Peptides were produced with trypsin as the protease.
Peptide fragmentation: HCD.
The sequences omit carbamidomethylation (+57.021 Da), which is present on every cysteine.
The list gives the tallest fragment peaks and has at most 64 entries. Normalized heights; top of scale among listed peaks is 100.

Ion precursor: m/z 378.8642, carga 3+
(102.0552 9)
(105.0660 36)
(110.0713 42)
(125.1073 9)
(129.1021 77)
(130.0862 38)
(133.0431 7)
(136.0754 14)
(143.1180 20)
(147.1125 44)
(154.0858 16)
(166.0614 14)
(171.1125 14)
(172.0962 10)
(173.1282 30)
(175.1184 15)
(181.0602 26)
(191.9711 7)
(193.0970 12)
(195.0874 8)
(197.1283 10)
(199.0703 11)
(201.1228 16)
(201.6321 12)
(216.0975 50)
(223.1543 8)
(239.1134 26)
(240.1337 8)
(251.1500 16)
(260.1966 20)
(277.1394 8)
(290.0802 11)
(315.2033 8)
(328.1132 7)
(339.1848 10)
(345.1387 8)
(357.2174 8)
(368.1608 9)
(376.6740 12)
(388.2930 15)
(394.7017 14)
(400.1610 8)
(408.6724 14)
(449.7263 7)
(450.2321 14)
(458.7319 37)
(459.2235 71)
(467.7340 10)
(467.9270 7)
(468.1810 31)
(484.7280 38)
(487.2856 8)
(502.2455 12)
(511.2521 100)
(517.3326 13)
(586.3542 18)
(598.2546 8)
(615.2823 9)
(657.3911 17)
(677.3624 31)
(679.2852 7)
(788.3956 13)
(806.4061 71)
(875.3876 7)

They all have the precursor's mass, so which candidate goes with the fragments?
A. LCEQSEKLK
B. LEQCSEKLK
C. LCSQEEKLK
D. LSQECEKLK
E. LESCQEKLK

Candidate D. The b and y ions that match come to 6 for A, 6 for B, 6 for C, 11 for D and 6 for E.

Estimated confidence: 99%
Assignments: 102.0552 imm. E, 129.1021 y1-H2O, 130.0862 y1-NH3, 133.0431 imm. C(cam), 147.1125 y1, 173.1282 a2, 201.1228 b2, 216.0975 internal SQ, 260.1966 y2, 290.0802 internal EC, 339.1848 y5++, 345.1387 internal SQE, 388.2930 y3, 394.7017 y6-H2O++, 458.7319 y7-H2O++, 459.2235 y7-NH3++, 467.7340 y7++, 502.2455 y8-H2O++, 511.2521 y8++, 517.3326 y4, 677.3624 y5, 788.3956 y6-H2O, 806.4061 y6, 875.3876 b7